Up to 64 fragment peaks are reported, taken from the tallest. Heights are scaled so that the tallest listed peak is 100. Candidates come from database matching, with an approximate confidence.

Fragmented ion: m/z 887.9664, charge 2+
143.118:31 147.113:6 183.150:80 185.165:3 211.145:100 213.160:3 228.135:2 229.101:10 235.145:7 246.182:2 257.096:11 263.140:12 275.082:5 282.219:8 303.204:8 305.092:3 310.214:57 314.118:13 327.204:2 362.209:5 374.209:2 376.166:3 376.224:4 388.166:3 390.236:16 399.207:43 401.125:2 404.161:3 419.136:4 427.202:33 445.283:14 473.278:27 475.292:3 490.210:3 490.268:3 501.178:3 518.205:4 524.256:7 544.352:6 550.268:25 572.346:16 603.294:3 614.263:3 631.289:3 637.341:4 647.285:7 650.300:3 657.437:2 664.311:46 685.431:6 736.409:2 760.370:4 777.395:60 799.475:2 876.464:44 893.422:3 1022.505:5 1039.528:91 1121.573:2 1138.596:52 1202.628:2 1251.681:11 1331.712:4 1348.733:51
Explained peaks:
147.113: y(1) +K
246.182: y(2) +V
303.204: y(3) +G
390.236: y(4) +S
550.268: y(5) +C[+57.0215]
664.311: y(6) +N
777.395: y(7) +L
876.464: y(8) +V
1039.528: y(9) +Y
1138.596: y(10) +V
1251.681: y(11) +L
1348.733: y(12) +P
257.096: b(2) +C[+39.9949]L
314.118: b(3) +G
427.202: b(4) +I
524.256: b(5) +P
637.341: b(6) +L
736.409: b(7) +V
647.285: y(6)-NH3
760.370: y(7)-NH3
1022.505: y(9)-NH3
1121.573: y(10)-NH3
1331.712: y(12)-NH3
229.101: a(2)
399.207: a(4)
183.150: internal IP-CO
185.165: internal LV-CO
211.145: internal IP
213.160: internal LV
228.135: internal LN
235.145: internal VY-CO
263.140: internal VY
275.082: internal NC[+57.0215]
305.092: internal C[+57.0215]SG
310.214: internal PLV
327.204: internal VLN
362.209: internal VYV
376.224: internal LVY
388.166: internal LNC[+57.0215]
404.161: internal C[+57.0215]SGV
419.136: internal NC[+57.0215]SG
473.278: internal PLVY
475.292: internal LVYV
490.268: internal YVLN
572.346: internal PLVYV
685.431: internal PLVYVL
Candidate: C[+39.9949]LGIPLVYVLNC[+57.0215]SGVK
P(correct): 75%

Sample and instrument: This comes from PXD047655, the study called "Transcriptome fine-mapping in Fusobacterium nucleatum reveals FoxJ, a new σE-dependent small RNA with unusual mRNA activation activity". Organism(s): Fusobacterium nucleatum subsp. nucleatum ATCC 23726. Conditions of this sample: strain: ATCC 23726; material: cells; genome: NZ_CP028109.1. Digested with trypsin. Tandem mass spectra were obtained on Orbitrap Fusion by means of HCD fragmentation.